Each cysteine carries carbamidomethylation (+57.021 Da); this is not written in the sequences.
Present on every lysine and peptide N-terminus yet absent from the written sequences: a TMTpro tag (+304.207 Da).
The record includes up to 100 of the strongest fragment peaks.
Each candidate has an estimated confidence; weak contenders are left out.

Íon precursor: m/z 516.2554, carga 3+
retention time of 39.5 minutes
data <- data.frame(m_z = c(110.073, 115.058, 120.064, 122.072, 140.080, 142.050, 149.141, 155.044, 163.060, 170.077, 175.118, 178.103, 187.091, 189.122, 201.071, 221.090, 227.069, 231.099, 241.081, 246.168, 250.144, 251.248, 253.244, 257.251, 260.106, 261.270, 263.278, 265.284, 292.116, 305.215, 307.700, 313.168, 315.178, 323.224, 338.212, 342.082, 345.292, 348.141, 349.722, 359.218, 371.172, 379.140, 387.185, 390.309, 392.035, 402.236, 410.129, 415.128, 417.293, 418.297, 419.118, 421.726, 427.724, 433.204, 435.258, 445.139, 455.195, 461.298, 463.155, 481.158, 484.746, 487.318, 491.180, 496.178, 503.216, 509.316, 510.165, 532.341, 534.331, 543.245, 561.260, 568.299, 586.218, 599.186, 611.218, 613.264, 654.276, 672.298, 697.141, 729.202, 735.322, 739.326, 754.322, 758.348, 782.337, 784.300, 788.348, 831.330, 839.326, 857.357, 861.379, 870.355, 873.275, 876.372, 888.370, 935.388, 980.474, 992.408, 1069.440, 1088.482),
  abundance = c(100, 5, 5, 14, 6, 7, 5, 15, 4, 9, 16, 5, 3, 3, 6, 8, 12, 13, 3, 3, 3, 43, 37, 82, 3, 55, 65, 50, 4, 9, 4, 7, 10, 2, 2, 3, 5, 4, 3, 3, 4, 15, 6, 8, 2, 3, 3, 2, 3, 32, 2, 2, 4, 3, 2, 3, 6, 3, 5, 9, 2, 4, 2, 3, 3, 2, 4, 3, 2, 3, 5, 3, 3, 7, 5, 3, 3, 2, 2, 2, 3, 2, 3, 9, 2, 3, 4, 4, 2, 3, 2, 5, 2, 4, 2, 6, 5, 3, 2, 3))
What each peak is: 175.118 = y1 | 433.204 = y3 | 561.260 = y4 | 935.388 = y7 | 992.408 = y8 | 418.297 = b1 | 543.245 = y4-H2O | 672.298 = y5-H2O | 484.746 = b6-H2O(2+) | 110.073 = Imm-H | 305.215 = tag ion
Call: LHGNMEQEER
Assignment confidence: 95%
PTMs: only the fixed ones; Calculated mass: 1545.7530 Da; Matched intensity: 20%; Bonds covered: 6 of 9; Protein's organism: Cricetulus griseus; Measured neutral mass: 1545.744 Da; Residues whose order the peaks leave open: N4-E6

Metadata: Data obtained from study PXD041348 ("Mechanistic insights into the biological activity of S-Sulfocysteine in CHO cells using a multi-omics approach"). The analysed material came from Cricetulus griseus. The sample: run type: fraction series; strain: CHO-K1 GS; material: cells; extract: tryptic peptides, high pH reversed-phase fraction; fraction: fraction 1. The peptides come from proteins digested with trypsin. Analysis was carried out on timsTOF Pro.